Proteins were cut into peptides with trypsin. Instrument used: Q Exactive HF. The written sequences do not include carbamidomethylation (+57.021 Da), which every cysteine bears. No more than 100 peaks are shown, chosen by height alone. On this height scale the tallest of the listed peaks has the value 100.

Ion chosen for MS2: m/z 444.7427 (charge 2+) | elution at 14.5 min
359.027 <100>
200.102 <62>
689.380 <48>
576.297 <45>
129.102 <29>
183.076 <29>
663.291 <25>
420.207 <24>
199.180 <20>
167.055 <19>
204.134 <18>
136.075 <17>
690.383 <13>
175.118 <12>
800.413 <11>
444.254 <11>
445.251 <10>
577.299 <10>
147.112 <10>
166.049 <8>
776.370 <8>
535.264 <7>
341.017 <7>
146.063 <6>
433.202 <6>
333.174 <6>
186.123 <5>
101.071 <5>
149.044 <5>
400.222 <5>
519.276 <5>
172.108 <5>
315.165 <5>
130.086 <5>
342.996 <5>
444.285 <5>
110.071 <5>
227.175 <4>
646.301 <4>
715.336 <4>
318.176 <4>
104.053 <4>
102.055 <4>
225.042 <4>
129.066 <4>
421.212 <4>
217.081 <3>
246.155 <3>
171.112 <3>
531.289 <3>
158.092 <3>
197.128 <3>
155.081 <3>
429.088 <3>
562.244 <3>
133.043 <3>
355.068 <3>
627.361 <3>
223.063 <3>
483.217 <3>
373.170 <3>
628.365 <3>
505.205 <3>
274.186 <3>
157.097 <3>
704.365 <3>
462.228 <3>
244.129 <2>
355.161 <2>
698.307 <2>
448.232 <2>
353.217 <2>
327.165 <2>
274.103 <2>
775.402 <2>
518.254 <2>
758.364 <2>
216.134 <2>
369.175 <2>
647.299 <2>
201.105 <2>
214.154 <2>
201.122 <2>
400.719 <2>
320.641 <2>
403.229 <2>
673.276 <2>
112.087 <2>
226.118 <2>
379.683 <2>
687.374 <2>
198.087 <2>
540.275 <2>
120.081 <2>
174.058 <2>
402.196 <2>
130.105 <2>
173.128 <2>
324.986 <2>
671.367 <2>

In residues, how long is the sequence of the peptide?
The peptide has 9 residues.

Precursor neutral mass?
887.471 Da = 2 × (m/z − 1.00728).

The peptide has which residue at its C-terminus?
K = lysine.

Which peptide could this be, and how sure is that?
#1 AQIGVSEGK	99%

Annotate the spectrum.
b2	200.102
y7	689.380
y6	576.297
y1-H2O	129.102
b2-NH3	183.076
y4	420.207
y2	204.134
y7 iso1	690.383
y8-NH3	800.413
y6 iso1	577.299
y1	147.112
y3	333.174
y2-H2O	186.123
immonium Q	101.071
y8-H2O 2+	400.222
y5	519.276
a2	172.108
y3-H2O	315.165
y1-NH3	130.086
immonium E	102.055
y4 iso1	421.212
internal GVSE	373.170
internal GVS	244.129
internal SEG	274.103
b2 iso1	201.105
internal GVS-H2O	226.118
y4-H2O	402.196
y1-H2O iso1	130.105
y7-H2O	671.367

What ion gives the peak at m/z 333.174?
That's y3 at m/z 333.174, in other words the last 3 residues (EGK), charge 1+.